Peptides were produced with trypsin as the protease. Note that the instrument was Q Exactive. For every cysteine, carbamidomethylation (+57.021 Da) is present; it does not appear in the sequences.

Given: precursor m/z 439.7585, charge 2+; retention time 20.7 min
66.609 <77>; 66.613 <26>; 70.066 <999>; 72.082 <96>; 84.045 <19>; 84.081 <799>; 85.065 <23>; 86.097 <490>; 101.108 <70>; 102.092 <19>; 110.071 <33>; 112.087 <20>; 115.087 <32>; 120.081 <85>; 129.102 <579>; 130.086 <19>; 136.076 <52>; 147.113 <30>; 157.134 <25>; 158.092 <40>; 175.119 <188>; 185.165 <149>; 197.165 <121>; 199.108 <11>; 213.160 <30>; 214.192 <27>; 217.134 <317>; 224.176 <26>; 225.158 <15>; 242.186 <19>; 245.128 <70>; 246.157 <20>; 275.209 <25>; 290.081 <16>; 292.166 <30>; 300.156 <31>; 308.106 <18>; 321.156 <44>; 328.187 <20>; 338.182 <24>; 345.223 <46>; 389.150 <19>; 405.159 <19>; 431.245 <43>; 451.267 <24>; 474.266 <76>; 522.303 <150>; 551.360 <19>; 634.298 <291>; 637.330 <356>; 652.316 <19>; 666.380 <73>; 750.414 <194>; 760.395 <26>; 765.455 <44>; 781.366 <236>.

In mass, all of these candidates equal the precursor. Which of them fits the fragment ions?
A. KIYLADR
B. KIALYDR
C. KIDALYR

C

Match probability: 0.99
Identified fragments:
| m/z | ion |
|---|---|
| 84.08 | K-NH3 immonium |
| 86.10 | L/I immonium |
| 101.11 | a1 |
| 112.09 | R-NH3 immonium |
| 136.08 | Y immonium |
| 158.09 | y1-NH3 |
| 175.12 | y1 |
| 214.19 | a2 |
| 224.18 | b2-H2O |
| 225.16 | b2-NH3 |
| 242.19 | b2 |
| 300.16 | IDA internal |
| 321.16 | y2-NH3 |
| 338.18 | y2 |
| 431.25 | parent-NH3²⁺ |
| 451.27 | y3 |
| 522.30 | y4 |
| 637.33 | y5 |
| 750.41 | y6 |